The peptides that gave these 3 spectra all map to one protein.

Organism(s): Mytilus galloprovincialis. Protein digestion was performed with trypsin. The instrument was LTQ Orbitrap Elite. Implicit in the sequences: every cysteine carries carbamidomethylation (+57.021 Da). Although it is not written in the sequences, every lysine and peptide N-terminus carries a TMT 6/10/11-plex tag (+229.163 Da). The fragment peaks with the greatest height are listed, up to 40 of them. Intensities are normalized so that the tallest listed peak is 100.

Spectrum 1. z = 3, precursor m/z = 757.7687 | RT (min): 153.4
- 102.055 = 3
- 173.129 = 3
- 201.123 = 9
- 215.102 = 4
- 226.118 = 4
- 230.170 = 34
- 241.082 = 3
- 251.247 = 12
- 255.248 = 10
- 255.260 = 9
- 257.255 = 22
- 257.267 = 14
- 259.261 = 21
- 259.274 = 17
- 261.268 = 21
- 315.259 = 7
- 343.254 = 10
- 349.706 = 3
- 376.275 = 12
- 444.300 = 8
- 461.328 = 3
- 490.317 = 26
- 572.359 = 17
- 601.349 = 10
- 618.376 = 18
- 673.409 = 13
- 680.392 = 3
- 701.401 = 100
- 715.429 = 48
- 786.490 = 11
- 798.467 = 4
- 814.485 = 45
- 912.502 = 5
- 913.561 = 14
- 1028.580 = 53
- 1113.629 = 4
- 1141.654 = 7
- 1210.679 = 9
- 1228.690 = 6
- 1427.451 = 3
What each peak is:
| m/z | ion |
|---|---|
| 376.275 | y1 |
| 490.317 | y2 |
| 618.376 | y3 |
| 715.429 | y4 |
| 343.254 | b1 |
| 444.300 | b2 |
| 572.359 | b3 |
| 701.401 | b4 |
| 814.485 | b5 |
| 913.561 | b6 |
| 1028.580 | b7 |
| 1141.654 | b8 |
| 1228.690 | b9 |
| 601.349 | y3-NH3 |
| 349.706 | y4-NH3 2+ |
| 798.467 | y5-H2O |
| 912.502 | y6-H2O |
| 1210.679 | b9-H2O |
| 315.259 | a1 |
| 673.409 | a4 |
| 786.490 | a5 |
| 173.129 | int IS-CO |
| 201.123 | int IS |
| 215.102 | int VD |
| 226.118 | int PQ |
| 102.055 | immonium E |
| 230.170 | intact tag |
Peptide: ITQEIVDISLNTPQNK, probability 99%

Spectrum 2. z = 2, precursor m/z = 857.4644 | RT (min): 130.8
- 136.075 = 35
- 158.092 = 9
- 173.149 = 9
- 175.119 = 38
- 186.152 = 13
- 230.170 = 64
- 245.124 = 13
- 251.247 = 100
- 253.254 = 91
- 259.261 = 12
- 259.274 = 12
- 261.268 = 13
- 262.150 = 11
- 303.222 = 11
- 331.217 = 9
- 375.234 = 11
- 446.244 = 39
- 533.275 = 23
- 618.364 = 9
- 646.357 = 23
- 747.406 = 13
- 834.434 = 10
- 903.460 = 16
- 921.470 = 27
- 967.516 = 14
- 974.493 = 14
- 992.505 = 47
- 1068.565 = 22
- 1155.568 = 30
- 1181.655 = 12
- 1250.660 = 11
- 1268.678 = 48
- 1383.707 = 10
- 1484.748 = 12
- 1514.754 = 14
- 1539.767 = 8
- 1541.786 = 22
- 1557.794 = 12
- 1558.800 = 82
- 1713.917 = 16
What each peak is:
| m/z | ion |
|---|---|
| 175.119 | y1 |
| 262.150 | y2 |
| 375.234 | y3 |
| 967.516 | y9 |
| 1068.565 | y10 |
| 1181.655 | y11 |
| 1383.707 | y13 |
| 331.217 | b1 |
| 446.244 | b2 |
| 533.275 | b3 |
| 646.357 | b4 |
| 747.406 | b5 |
| 834.434 | b6 |
| 921.470 | b7 |
| 992.505 | b8 |
| 1155.568 | b9 |
| 158.092 | y1-NH3 |
| 245.124 | y2-NH3 |
| 903.460 | b7-H2O |
| 974.493 | b8-H2O |
| 303.222 | a1 |
| 618.364 | a4 |
| 1713.917 | precursor |
| 136.075 | immonium Y |
| 230.170 | intact tag |
Peptide: TDSLTSSAYLALSR, probability 99%

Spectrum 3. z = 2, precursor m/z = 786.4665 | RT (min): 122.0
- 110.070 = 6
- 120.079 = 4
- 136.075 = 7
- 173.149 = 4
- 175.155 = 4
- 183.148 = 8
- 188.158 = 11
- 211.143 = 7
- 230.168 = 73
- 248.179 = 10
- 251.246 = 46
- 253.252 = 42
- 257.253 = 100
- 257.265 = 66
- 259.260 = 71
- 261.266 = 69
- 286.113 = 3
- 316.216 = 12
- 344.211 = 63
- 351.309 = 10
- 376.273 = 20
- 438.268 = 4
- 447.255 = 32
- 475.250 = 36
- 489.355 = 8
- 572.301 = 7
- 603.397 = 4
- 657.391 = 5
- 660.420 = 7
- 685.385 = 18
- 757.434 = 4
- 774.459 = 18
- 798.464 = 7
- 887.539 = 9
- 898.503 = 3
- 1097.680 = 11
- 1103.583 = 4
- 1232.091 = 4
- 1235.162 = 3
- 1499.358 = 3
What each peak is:
| m/z | ion |
|---|---|
| 376.273 | y1 |
| 489.355 | y2 |
| 603.397 | y3 |
| 660.420 | y4 |
| 774.459 | y5 |
| 887.539 | y6 |
| 1097.680 | y8 |
| 344.211 | b1 |
| 475.250 | b2 |
| 572.301 | b3 |
| 685.385 | b4 |
| 798.464 | b5 |
| 757.434 | y5-NH3 |
| 316.216 | a1 |
| 447.255 | a2 |
| 657.391 | a4 |
| 286.113 | int NGN |
| 438.268 | int PLIN |
| 230.168 | intact tag |
Peptide: NMPLINGNLK, probability 99%

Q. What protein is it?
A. Uncharacterized protein (MGAL_10B092382B, A0A8B6HP92).

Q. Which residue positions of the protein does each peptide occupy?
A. TDSLTSSAYLALSR (1040-1053), NMPLINGNLK (1054-1063), ITQEIVDISLNTPQNK (1064-1079).

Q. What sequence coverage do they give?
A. 4% of the protein: 40 of 1118 residues.